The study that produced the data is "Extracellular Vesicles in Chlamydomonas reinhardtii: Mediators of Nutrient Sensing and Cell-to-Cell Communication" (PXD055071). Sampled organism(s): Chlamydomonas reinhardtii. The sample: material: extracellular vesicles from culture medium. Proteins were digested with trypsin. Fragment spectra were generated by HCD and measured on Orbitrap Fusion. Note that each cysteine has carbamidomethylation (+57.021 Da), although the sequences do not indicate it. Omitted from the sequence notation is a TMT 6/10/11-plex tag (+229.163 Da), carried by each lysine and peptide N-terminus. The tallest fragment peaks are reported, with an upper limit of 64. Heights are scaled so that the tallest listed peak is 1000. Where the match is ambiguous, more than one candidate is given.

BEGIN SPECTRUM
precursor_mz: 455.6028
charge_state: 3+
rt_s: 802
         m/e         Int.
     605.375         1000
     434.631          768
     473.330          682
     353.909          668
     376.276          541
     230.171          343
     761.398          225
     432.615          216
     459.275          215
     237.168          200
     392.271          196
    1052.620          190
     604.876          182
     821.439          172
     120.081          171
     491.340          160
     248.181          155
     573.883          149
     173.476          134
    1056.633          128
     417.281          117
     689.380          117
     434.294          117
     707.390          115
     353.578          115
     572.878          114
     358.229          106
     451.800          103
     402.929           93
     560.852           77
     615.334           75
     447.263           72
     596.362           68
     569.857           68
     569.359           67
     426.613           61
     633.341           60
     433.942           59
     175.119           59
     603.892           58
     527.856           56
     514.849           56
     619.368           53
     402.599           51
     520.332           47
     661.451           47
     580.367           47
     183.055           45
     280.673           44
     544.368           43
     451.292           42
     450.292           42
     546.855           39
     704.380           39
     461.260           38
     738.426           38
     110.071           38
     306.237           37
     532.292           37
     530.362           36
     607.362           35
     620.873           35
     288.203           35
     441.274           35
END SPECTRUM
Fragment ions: 473.330 is y2; 376.276 is y1; 230.171 is tag ion; 459.275 is b2; 237.168 is y2 2+; 821.439 is b5; 120.081 is Imm-F; 689.380 is b4-H2O; 707.390 is b4; 358.229 is b1; 544.368 is y3; 441.274 is b2-H2O
Leading candidate: QTFTNAPK, firm
Theoretical neutral mass: 1363.7865 Da | Error: +0.0 ppm | Intensity explained: 30% | Bonds covered: 6 of 7 | Protein match: Mitochondrial ubiquinol-cytochrome c oxidoreductase subunit 8 (CHLRE_03g156950v5, A8J7I9) | Residues: 26-33 | Measured neutral mass: 1363.787 Da | Residues whose order the peaks leave open: F3-T4